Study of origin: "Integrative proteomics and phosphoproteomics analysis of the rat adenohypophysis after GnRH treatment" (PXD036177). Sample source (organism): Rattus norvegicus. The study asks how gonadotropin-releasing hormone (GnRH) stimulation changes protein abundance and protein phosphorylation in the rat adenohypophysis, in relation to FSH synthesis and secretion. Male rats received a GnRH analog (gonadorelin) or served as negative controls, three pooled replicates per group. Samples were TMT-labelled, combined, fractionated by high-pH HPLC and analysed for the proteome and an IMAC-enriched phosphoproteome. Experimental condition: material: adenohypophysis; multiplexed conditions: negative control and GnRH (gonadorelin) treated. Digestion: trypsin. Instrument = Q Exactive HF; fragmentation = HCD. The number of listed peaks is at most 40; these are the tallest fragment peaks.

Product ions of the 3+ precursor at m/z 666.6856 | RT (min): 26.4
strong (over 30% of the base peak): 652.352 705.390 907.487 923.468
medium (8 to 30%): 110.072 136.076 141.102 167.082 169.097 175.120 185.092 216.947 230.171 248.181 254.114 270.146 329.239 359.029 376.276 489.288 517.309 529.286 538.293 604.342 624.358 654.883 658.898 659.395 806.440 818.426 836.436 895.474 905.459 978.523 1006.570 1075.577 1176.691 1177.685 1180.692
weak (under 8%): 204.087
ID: (+229.16)-TTGYPSSPATTTSGTALR [0.99]
Mods: a TMT 6/10/11-plex tag on the N-terminus | Elemental formula: C82[13C]4H141N22[15N]O31 | Monoisotopic mass: 1997.0268 Da | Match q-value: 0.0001 | Protein match: Chromodomain-helicase-DNA-binding protein 8 (Chd8, Q9JIX5) | Order taken from the database: T1-G3, P5-S6, G14-L17
Peak labels: 136.076 = Y immonium, 141.102 = internal-PA-CO, 167.082 = internal-PS-H2O, 169.097 = internal-PA, 175.120 = y1, 185.092 = internal-PS, 230.171 = cleaved tag, 270.146 = internal-PAT, 489.288 = b3, 517.309 = y5, 529.286 = y11-H2O(2+), 538.293 = y11(2+), 604.342 = y6, 624.358 = a4, 652.352 = b4, 705.390 = y7, 806.440 = y8, 818.426 = b6-H2O, 836.436 = b6, 895.474 = a7, 905.459 = b7-H2O, 907.487 = y9, 923.468 = b7, 978.523 = y10, 1075.577 = y11